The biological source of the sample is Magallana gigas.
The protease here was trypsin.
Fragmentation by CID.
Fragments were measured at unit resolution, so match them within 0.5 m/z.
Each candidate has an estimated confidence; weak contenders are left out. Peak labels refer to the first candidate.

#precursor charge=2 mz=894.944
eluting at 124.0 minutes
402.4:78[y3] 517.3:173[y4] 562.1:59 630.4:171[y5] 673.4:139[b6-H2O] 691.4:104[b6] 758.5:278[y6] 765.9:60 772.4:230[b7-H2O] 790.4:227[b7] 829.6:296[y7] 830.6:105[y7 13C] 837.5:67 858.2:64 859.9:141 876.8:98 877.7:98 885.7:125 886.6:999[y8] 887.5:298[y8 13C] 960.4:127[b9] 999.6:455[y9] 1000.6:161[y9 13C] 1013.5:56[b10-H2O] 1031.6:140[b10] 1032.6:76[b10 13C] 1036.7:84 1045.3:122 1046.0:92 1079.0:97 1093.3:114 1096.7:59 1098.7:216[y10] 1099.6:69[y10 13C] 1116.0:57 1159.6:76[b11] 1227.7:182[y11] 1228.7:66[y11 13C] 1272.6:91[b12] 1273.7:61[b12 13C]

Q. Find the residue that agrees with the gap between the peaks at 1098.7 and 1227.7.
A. A residue mass of 129.0, that of glutamate (E), matches the observed gap of 129.0.

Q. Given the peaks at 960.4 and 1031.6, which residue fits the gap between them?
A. The two peaks differ by 71.2; this matches alanine (A), residue mass 71.0.

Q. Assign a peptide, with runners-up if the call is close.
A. SMEDVEVIGAQIDNLR
Assignment confidence: confident, 99%

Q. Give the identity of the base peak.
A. The ion at m/z 886.6 is y8, corresponding to the last 8 residues (GAQIDNLR), charge 1+.

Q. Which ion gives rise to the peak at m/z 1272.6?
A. m/z: 1272.6 | Ion: b12 | Description: the first 12 residues (SMEDVEVIGAQI), charge 1+

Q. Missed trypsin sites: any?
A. No missed sites.

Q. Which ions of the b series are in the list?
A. b6, b7, b9, b10, b11 and b12.